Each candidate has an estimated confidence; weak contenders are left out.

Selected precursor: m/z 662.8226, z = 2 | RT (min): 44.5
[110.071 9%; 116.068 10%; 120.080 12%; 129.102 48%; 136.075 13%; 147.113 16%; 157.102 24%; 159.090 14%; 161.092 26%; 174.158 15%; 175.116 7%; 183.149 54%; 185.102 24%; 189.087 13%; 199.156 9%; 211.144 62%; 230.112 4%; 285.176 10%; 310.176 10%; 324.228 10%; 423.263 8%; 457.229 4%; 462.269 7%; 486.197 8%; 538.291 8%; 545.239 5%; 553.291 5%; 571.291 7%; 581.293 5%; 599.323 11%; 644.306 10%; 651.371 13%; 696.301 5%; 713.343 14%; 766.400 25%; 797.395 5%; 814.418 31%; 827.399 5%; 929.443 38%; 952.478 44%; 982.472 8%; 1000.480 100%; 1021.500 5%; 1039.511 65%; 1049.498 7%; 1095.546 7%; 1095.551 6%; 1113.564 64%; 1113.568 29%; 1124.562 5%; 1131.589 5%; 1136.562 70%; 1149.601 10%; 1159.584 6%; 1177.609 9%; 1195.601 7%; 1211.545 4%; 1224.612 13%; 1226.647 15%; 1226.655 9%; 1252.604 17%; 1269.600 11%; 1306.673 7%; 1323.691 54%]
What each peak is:
y1 147.113
y2 310.176
y3 423.263
y4 538.291
y5 651.371
y6 766.400
y7 952.478
y8 1039.511
y9 1136.562
b2 189.087
y1-18 129.102
y8-18 1021.500
a2 161.092
internal DLDL 457.229
internal PSWD 486.197
imm. Y 136.075
imm. W 159.090
Top hit: TSPSWDLDLYK
Conf.: very high
PTMs: none
Neutral mass: 1323.631 Da
Stretches of unproven order: T1-S2

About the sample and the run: The enzyme used for digestion was trypsin.